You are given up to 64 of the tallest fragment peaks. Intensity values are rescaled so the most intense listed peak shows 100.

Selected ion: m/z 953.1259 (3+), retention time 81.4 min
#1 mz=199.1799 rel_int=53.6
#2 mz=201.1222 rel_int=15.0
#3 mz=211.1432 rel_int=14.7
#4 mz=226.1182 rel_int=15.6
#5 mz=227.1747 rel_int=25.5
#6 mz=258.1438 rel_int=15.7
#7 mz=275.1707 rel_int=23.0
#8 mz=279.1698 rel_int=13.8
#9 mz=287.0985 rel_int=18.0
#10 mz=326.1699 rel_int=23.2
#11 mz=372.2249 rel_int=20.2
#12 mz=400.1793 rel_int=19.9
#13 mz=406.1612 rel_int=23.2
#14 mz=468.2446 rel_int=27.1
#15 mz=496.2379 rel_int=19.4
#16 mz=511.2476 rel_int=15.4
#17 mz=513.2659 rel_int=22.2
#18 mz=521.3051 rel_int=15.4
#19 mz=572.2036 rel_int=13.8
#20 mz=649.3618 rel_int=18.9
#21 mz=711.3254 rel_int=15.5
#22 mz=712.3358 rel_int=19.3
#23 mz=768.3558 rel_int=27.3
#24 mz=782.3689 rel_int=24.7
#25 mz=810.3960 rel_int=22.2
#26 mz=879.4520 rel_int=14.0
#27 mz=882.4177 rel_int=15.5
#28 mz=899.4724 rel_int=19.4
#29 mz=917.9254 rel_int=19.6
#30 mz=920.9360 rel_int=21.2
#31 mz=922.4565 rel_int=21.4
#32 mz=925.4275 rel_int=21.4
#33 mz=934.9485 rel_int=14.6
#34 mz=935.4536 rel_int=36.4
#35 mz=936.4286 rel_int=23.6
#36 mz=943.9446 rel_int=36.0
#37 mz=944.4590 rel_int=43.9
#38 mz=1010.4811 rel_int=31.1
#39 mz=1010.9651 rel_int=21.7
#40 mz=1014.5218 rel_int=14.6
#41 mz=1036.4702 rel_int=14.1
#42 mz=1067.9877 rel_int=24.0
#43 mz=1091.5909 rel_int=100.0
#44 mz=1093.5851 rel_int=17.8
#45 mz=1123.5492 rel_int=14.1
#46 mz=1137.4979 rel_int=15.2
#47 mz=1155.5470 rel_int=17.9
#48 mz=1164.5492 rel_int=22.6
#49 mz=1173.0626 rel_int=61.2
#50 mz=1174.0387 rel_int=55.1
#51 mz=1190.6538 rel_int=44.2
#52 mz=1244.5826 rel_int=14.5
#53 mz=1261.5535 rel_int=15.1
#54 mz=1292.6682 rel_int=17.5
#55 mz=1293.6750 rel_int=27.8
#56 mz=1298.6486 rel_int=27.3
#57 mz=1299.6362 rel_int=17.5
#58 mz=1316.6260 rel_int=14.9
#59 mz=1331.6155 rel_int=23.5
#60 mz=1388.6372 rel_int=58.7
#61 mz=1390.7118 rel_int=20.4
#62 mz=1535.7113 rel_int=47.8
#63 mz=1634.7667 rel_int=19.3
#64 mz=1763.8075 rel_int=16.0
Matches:
1. LLDGNPLDGQAEVFGSDDDHIQFVQK: 99%
Modifications: none | Chemical formula: C125H189N33O44 | Calculated mass: 2856.3566 Da | Precursor error: -0.3 ppm | Explained intensity: 42% | Cleavages seen: 15 of 25 | Protein: Influenza virus NS1A-binding protein homolog (Ivns1abp, Q920Q8) | Organism: Mus musculus | Observed mass: 2856.356 Da | Order not shown by the fragments: D3-N5, P6-L7, G9-Q10, D19-I21, F23-V24, Q25-K26
Labelled peaks: 1173.0626 (y21^2), 1388.6372 (y12), 199.1799 (a2), 1535.7113 (y13), 1010.4811 (y18^2), 768.3558 (y13^2), 227.1747 (b2), 1067.9877 (y19^2), 1331.6155 (y11), 326.1699 (internal PLD), 275.1707 (y2), 1164.5492 (y21-NH3^2), 513.2659 (b5), 400.1793 (internal LDGN), 917.9254 (y16^2), 496.2379 (b5-NH3), 1634.7667 (y14), 649.3618 (y5), 287.0985 (internal DGN), 1763.8075 (y15), 258.1438 (y2-NH3), 882.4177 (y15^2), 511.2476 (internal PLDGQ), 521.3051 (y4), 1014.5218 (y8), 1244.5826 (y10)

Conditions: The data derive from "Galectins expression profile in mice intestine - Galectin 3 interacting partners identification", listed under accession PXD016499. Organism of origin: Mus musculus. Conditions of this sample: strain: C57BL/6; material: jejunum enterocytes. The peptides result from digestion with trypsin. The method of fragmentation was HCD.